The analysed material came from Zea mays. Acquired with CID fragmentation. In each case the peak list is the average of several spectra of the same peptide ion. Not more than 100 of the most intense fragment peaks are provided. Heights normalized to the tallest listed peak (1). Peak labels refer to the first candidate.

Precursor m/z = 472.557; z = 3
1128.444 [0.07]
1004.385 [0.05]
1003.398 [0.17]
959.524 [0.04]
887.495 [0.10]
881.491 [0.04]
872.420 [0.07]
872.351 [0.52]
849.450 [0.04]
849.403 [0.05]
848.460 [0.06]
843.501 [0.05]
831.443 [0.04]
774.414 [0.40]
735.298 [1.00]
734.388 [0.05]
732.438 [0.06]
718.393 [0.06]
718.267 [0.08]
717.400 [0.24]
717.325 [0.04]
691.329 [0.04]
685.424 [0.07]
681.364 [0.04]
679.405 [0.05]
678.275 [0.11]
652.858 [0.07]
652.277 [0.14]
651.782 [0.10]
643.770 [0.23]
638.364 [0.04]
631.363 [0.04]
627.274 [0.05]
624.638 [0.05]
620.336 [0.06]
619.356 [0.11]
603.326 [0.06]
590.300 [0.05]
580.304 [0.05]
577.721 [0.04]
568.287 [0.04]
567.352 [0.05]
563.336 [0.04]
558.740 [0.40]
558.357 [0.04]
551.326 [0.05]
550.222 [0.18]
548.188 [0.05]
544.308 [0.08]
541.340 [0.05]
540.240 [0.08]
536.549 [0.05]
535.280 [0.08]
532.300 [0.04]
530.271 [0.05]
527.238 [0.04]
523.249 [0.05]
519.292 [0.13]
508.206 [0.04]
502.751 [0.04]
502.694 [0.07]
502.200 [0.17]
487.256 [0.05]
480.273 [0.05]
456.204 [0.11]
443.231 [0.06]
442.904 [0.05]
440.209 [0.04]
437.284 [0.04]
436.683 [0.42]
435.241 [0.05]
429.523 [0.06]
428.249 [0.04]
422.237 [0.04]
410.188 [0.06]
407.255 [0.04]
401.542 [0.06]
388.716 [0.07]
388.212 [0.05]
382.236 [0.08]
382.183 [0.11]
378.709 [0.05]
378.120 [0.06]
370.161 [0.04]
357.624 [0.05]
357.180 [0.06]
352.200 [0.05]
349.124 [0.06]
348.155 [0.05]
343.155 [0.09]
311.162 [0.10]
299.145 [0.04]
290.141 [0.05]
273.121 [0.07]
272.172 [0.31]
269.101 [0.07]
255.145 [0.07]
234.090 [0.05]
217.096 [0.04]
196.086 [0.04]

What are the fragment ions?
{"y_2 +DR": 290.141, "y_4 +ME": 550.222, "y_5 +Q": 678.275, "y_6 +G": 735.298, "y_7 +H": 872.351, "y_7(2+)": 436.683, "y_8 +M": 1003.398, "y_8(2+)": 502.200, "y_9(2+) +L": 558.740, "y_10(2+) +W": 651.782, "y_2-NH3": 273.121, "y_6-NH3": 718.267, "b_7-NH3": 849.403, "a_2": 272.172, "internal MH": 269.101, "internal LMH": 382.183, "y_8(2+) M+1": 502.694, "y_10(2+) M+1": 652.277, "y_8 M+1": 1004.385}

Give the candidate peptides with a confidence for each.
LWLMHGQMEDR [99%]

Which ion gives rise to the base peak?
m/z 735.298, ion y_6, the last 6 residues (GQMEDR), charge 1+.

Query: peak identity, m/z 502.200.
m/z 502.200 is y_8(2+): the last 8 residues (MHGQMEDR), charge 2+.

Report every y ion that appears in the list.
y2, y4, y5, y6, y7, y8, y9 and y10.